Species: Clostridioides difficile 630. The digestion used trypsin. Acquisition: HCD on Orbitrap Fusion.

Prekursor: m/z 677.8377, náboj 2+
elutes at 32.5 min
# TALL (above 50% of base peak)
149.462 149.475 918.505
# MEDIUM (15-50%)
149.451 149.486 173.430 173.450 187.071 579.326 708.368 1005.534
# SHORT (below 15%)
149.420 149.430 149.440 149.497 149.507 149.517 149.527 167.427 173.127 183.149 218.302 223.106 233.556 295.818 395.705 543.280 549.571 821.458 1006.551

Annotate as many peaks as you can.
187.071 b2, 579.326 y5, 708.368 y6, 821.458 y7, 918.505 y8, 1005.534 y9

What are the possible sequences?
GEYSPIEFVTGR
Confidence: 0.99

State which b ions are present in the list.
b2.

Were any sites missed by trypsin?
No.